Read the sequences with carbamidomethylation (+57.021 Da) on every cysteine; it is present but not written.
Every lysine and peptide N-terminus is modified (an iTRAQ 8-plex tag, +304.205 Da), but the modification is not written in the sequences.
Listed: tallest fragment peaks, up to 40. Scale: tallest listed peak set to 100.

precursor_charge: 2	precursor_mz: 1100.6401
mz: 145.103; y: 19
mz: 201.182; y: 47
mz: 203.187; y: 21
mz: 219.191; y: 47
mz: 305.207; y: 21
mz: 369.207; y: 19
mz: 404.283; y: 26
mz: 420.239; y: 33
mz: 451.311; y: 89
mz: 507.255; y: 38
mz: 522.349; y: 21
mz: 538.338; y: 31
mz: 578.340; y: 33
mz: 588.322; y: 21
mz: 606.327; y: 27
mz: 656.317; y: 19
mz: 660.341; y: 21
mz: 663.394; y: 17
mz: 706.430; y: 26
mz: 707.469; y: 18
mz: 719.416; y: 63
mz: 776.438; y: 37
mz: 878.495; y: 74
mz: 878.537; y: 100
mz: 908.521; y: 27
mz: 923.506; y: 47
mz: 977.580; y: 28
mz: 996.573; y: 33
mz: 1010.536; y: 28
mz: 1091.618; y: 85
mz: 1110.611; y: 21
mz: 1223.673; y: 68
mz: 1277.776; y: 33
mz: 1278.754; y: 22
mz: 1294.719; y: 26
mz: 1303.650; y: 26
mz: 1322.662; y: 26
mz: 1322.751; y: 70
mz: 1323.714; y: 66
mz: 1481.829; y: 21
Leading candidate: DSVLGFSVNVPGTTAK
Assignment confidence: 99%
Modifications: only the fixed ones
Theoretical neutral mass: 2199.2361 Da
Error: +13.4 ppm
Bonds covered: 11 of 15
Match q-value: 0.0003
Precursor neutral mass: 2199.266 Da
Stretches of unproven order: S2-V3, P11-T14
Peak assignments: 305.207 tag ion, 420.239 b1, 451.311 y1, 522.349 y2, 578.340 a3, 588.322 b3-H2O, 606.327 b3, 706.430 y4-H2O, 719.416 b4, 776.438 b5, 878.537 y6, 923.506 b6, 977.580 y7, 1010.536 b7, 1091.618 y8, 1223.673 b9, 1294.719 a10, 1322.751 b10, 1481.829 y12

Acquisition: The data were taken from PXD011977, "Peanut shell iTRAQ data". Organism: Arachis hypogaea. Experimental condition: run type: fraction series; material: shell; extract: high-pH reversed-phase peptide fraction; itraq channels: mixed treatment conditions. Digestion: trypsin. Spectrometer: TripleTOF 5600.